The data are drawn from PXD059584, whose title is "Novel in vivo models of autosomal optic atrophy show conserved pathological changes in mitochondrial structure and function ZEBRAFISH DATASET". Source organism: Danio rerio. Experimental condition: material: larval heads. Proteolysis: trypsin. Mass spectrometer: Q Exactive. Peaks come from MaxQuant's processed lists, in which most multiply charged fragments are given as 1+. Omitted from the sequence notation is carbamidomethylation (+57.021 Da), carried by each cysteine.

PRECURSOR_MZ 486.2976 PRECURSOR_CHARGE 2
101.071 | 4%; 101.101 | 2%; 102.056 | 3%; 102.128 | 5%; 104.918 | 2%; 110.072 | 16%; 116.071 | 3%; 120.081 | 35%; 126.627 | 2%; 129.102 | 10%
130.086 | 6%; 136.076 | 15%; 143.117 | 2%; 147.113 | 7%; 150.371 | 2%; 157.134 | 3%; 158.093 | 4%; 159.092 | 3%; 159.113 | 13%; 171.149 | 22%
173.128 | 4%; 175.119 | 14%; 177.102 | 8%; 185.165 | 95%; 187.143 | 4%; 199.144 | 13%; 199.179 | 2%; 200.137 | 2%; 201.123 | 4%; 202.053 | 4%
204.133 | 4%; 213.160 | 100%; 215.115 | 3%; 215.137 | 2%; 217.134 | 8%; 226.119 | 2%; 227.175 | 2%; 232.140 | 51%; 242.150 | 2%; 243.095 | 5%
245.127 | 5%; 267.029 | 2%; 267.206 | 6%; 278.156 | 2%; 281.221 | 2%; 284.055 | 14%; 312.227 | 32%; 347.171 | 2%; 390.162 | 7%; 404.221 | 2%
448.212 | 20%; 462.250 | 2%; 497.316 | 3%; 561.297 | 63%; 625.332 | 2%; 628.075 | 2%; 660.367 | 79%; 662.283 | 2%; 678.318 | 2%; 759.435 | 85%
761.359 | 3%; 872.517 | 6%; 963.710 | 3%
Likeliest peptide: VLVVLTDGR
ID confidence: 99%
Modifications: none
Precursor error: -0.5 ppm
Matched intensity: 71%
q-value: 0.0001
Precursor neutral mass: 970.581 Da
What each peak is:
y1-17	158.093
internal VV-28	171.149
y1	175.119
a2	185.165
internal LT-28	187.143
internal VV	199.144
b2	213.160
y2-17	215.115
internal LT	215.137
y2	232.140
b3	312.227
y4	448.212
y5	561.297
y6	660.367
y7	759.435
y8	872.517